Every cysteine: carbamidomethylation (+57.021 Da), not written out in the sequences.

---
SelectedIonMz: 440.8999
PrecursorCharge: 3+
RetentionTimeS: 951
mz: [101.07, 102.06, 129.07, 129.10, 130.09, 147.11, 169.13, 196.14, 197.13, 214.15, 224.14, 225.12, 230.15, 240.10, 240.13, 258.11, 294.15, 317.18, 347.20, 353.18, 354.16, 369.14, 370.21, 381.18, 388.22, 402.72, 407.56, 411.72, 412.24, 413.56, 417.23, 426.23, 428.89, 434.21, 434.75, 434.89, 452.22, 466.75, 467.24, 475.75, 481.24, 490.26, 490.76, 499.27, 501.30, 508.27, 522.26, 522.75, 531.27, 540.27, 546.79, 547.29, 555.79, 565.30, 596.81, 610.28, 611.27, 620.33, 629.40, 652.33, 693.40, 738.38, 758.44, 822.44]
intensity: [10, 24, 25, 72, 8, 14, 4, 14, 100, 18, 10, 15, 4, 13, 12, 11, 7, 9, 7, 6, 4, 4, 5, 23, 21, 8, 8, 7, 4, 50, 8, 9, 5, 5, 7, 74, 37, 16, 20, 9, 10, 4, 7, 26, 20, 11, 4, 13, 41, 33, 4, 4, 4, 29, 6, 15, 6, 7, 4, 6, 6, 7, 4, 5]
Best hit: QIEQEKLASM[Oxidation]K
Conf.: very high, 99%
Could also be: nothing close
Calculated mass: 1319.6755 Da
Backbone bonds with an ion: 10 of 10
Protein: Serine/arginine repetitive matrix protein 1 (SRRM1, Q8IYB3)
Assigned peaks: a1 (101.07); imm(E) (102.06); y1-H2O (129.10); y1-NH3 (130.09); y1 (147.11); a2 (214.15); b2-H2O (224.14); b2-NH3 (225.12); y2-CH4SO (230.15); internal EQ-H2O (240.10); internal EQ (258.11); y2 (294.15); y3-CH4SO (317.18); y6 2+ (347.20); b3-H2O (353.18); b3-NH3 (354.16); y3 (381.18); y4-CH4SO (388.22); y7-H2O 2+ (402.72); y7 2+ (411.72); b7-H2O 2+ (426.23); y4-H2O (434.21); parent-H2O 3+ (434.89); y4 (452.22); y8-H2O 2+ (466.75); y8-NH3 2+ (467.24); y8 2+ (475.75); b4-H2O (481.24); y5-CH4SO (501.30); y9-CH4SO 2+ (508.27); y9-H2O 2+ (531.27); y9 2+ (540.27); y5-H2O (547.29); y5 (565.30); y10 2+ (596.81); b5-H2O (610.28); b5-NH3 (611.27); y6-CH4SO (629.40); y6 (693.40); b6-H2O (738.38); y7-CH4SO (758.44); y7 (822.44)

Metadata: The specimen is from Homo sapiens. Sample details: strain: HEK293T; material: cells. enzyme=trypsin. Fragment ions were generated by HCD.